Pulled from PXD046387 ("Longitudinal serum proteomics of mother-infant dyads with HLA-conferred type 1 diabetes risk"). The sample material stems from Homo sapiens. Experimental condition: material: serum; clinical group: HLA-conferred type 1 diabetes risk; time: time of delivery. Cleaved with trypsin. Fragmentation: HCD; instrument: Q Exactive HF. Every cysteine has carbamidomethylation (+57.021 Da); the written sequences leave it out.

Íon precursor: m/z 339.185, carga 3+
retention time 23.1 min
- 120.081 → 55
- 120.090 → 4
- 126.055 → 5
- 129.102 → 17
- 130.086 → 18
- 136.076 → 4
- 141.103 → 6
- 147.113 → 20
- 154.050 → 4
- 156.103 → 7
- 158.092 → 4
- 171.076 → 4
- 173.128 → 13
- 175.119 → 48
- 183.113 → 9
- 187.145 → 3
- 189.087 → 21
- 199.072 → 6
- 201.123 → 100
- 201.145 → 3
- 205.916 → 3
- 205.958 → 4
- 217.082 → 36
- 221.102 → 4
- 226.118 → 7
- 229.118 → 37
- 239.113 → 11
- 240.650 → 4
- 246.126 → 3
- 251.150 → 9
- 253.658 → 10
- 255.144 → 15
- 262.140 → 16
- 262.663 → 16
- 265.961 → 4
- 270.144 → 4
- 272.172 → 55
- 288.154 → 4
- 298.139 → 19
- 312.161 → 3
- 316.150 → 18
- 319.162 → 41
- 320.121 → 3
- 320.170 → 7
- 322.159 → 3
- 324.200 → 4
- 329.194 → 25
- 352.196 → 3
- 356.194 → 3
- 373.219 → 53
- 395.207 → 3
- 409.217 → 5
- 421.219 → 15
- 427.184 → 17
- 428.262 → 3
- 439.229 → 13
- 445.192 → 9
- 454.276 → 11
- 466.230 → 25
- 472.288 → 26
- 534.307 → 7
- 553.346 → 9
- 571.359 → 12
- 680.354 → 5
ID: DISEVVTPR
P(correct): 99%
Modified residues: none
Share of listed intensity explained: 54%
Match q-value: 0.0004
Species: Homo sapiens
Neutral mass: 1014.533 Da
Fragment ions: 201.123 (a2), 272.172 (y2), 373.219 (y3), 175.119 (y1), 229.118 (b2), 217.082 (int(SE)), 472.288 (y4), 189.087 (int(SE-28)), 298.139 (b3-18), 316.150 (b3), 427.184 (b4-18), 255.144 (y2-17), 571.359 (y5), 454.276 (y4-18), 553.346 (y5-18), 445.192 (b4), 199.072 (int(SE-18)), 288.154 (a3), 158.092 (y1-17), 356.194 (y3-17)